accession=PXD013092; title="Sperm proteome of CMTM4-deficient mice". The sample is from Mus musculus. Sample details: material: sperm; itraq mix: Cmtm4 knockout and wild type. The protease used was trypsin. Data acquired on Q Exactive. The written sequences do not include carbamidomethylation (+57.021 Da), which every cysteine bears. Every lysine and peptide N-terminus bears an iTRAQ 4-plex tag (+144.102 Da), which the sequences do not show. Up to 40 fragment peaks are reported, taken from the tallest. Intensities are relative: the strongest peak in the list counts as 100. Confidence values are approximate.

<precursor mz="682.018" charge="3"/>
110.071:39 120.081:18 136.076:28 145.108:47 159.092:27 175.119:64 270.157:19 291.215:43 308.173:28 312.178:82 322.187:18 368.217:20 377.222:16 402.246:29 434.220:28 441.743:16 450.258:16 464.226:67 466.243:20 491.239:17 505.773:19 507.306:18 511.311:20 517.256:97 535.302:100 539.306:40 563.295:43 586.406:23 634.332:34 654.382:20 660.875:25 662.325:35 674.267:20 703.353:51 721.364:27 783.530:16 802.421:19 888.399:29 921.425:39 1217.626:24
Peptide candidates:
* VSAHITEQLGMAPGGEFR [99%]
Modified residues: only the fixed ones | Chemical formula: C86[13C]3H142N25[15N]O27S | Matched intensity: 33% | Cleavages seen: 9 of 17 | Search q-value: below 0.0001
Peaks accounted for:
* 175.119 = y1
* 322.187 = y2
* 662.325 = y6
* 921.425 = y9
* 402.246 = b3
* 539.306 = b4
* 270.157 = b4(2+)
* 377.222 = b6(2+)
* 441.743 = b7(2+)
* 505.773 = b8(2+)
* 368.217 = b6-18(2+)
* 511.311 = a4
* 110.071 = imm(H)
* 120.081 = imm(F)
* 145.108 = cleaved tag